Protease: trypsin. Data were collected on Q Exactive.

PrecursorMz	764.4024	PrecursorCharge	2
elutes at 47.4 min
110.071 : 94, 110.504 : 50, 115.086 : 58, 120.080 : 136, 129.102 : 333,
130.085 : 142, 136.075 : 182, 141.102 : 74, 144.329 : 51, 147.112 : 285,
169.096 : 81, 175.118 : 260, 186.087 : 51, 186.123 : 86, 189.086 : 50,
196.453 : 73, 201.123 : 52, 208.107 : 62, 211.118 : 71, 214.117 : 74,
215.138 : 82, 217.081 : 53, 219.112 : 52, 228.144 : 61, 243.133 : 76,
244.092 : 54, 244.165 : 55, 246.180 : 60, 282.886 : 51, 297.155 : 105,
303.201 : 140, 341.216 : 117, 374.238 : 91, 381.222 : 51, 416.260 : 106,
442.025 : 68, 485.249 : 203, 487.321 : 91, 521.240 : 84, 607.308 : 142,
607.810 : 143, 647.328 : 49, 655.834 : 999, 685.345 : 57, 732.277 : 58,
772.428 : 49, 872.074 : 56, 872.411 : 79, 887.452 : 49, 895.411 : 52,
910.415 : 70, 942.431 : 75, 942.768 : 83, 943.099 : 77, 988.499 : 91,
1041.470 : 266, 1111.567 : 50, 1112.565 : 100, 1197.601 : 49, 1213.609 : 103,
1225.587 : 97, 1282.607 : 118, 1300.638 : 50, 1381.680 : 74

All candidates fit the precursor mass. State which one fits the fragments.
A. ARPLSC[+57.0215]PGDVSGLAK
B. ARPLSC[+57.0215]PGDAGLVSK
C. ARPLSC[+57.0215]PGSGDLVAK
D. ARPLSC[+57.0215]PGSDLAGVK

Candidate D: ARPLSC[+57.0215]PGSDLAGVK.

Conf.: confident
Peak identities:
129.102,y1-H2O+
147.112,y1+
1041.470,b10+
130.085,y1-NH3+
303.201,y3+
1282.607,b13+
341.216,int. LAGV
1225.587,b12+
487.321,y5+
374.238,y4+
521.240,b10++
1381.680,b14+
211.118,b2-NH3+
228.144,b2+
246.180,y2+
685.345,b6+
1300.638,y13+
1197.601,a12+